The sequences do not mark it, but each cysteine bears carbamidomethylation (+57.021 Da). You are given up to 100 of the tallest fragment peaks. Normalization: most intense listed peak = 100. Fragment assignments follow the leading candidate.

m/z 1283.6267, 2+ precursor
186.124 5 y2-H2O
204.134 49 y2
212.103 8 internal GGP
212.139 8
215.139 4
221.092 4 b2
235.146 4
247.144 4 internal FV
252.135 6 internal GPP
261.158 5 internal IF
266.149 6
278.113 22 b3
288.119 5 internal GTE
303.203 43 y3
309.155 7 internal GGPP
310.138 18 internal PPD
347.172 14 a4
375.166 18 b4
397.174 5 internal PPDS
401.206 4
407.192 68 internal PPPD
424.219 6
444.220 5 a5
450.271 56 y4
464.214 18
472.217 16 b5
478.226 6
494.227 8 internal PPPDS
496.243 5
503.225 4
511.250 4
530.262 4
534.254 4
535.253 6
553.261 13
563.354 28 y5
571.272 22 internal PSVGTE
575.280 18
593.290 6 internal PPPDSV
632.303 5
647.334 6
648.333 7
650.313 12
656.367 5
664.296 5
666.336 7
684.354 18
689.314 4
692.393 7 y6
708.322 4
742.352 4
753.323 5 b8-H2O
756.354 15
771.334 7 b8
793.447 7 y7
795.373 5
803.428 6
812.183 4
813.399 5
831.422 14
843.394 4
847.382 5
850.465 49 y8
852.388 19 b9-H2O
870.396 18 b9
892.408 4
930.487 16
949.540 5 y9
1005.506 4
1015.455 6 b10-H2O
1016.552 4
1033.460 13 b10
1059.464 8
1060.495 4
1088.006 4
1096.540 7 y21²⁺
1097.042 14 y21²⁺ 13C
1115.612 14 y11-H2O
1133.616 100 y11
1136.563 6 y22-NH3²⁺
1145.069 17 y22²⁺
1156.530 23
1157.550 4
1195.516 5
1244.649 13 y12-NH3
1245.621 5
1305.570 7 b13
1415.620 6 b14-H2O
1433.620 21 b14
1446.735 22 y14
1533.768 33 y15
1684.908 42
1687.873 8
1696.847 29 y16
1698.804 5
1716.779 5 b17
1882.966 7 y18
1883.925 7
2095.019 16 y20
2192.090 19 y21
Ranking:
- YGGPPPDSVYSGQQPSVGTEIFVGK, probability 99%
Chemical formula: C116H172N28O38
Theoretical neutral mass: 2565.2387 Da
Error: +0.0 ppm
Backbone bonds with an ion: 19 of 24
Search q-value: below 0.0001
Protein: Heterogeneous nuclear ribonucleoprotein Q (SYNCRIP, O60506)
Residues: 144-168
Organism: Homo sapiens

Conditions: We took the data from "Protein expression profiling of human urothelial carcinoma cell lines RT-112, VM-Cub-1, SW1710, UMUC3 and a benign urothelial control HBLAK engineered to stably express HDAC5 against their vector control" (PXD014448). The sample comes from Homo sapiens. The study examines how stable lentiviral overexpression of HDAC5 changes the proteome of four urothelial carcinoma cell lines (RT112, VM-Cub-1, SW1710, UM-UC-3), each compared with its vector-only control. A benign immortalized urothelial cell line (HBLAK) with vector only was included as a non-cancerous reference. Digestion protease: trypsin. The instrument in this experiment was Q Exactive; ions were fragmented by HCD.